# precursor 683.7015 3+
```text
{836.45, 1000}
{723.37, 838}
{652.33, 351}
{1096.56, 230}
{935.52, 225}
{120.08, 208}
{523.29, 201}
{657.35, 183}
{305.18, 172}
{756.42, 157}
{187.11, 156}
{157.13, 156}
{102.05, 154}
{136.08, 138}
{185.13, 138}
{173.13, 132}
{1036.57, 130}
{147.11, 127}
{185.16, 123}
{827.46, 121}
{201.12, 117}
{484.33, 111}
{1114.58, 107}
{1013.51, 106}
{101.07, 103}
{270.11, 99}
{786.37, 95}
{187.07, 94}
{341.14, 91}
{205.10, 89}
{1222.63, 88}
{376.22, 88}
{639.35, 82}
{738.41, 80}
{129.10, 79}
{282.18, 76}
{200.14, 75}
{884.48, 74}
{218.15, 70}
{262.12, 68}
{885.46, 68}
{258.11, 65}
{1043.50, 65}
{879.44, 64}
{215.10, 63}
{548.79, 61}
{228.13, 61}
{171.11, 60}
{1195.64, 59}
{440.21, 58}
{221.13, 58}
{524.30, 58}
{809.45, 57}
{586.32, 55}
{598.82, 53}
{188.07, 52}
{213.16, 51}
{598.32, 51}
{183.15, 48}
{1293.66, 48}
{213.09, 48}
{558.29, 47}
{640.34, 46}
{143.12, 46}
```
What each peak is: 147.11 = y1 +K; 218.15 = y2 +A; 305.18 = y3 +S; 376.22 = y4 +A; 523.29 = y5 +F; 652.33 = y6 +E; 723.37 = y7 +A; 836.45 = y8 +I; 935.52 = y9 +V; 1036.57 = y10 +T; 1222.63 = y12 +GE; 1293.66 = y13 +A; 187.11 = b2 +VS; 586.32 = b6; 657.35 = b7 +A; 756.42 = b8 +V; 827.46 = b9 +A; 884.48 = b10 +G; 1114.58 = b12 +ET; 129.10 = y1-H2O; 200.14 = y2-H2O; 201.12 = y2-NH3; 282.18 = b3-H2O; 639.35 = b7-H2O; 738.41 = b8-H2O; 809.45 = b9-H2O; 1096.56 = b12-H2O; 143.12 = internal-LG-CO; 157.13 = internal-IA-CO; 171.11 = internal-LG; 185.13 = internal-IA; 185.16 = internal-VI-CO; 187.07 = internal-GE; 213.16 = internal-VI; 228.13 = internal-VAG; 258.11 = internal-AGE; 101.07 = immonium Q; 102.05 = immonium E; 120.08 = immonium F
Potential peptides: {"VSLGQTAVAGETVIAEFASAK": "firm, 99%"}
Error: +1.8 ppm
Explained intensity: 77%
Bonds covered: 16 of 20
Order not fixed by the main ion series: V1-S2, L3-T6

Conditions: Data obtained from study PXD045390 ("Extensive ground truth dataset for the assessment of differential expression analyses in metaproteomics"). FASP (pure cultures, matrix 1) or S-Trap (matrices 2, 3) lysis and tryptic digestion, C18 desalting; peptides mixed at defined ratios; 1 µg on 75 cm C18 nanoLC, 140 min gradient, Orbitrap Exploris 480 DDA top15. Proteins were cut into peptides with trypsin. Note that the data were acquired on Orbitrap Exploris 480 with HCD fragmentation.